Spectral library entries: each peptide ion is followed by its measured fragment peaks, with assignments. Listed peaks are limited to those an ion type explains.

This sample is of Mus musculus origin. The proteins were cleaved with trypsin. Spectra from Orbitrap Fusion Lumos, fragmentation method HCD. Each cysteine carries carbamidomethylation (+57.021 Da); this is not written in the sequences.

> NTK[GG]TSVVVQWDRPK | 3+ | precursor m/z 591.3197
159.092 [11] = imm(W)
188.102 [12] = a2
244.165 [8] = y2
400.265 [18] = y3
406.709 [18] = y6-NH3(2+)
415.219 [9] = y6(2+)
458.232 [10] = b3
464.755 [16] = y7(2+)
514.285 [10] = y8(2+)
515.292 [29] = y4
553.306 [14] = y13(3+)
585.316 [10] = p-H2O(3+)
585.649 [14] = p-NH3(3+)
657.865 [39] = y11(2+)
701.371 [100] = y5
727.374 [15] = b6-H2O
745.381 [25] = b6
778.929 [32] = y12(2+)
811.412 [8] = y6-H2O
812.408 [26] = y6-NH3
826.435 [16] = b7-H2O
827.432 [18] = b7-NH3
829.434 [99] = y6
844.452 [28] = b7
928.499 [63] = y7
1027.565 [12] = y8
1213.653 [10] = y10
Match confidence: near certain

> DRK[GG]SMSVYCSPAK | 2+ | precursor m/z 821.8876
136.075 [10] = imm(Y)
147.112 [24] = y1
169.097 [9] = internal PA
218.149 [10] = y2
297.190 [13] = y3-H2O
315.202 [100] = y3
402.233 [33] = y4
725.329 [22] = y6
764.373 [34] = y12(2+)
812.878 [14] = p-H2O(2+)
813.372 [39] = p-NH3(2+)
890.449 [15] = a7
918.443 [30] = b7
1053.514 [19] = a8
1081.508 [37] = b8
1213.542 [21] = a9
1241.531 [31] = b9
1300.570 [44] = a10
1310.560 [25] = b10-H2O
1328.567 [54] = b10
1496.643 [16] = b12
Match confidence: near certain

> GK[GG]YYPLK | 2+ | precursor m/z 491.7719
129.102 [41] = y1-H2O
130.086 [23] = y1-NH3
136.075 [22] = imm(Y)
147.112 [43] = y1
260.196 [15] = y2
300.167 [18] = b2
357.250 [100] = y3
463.257 [20] = y6(2+)
520.314 [27] = y4
569.271 [15] = internal K[GG]YY
683.375 [65] = y5
Match confidence: near certain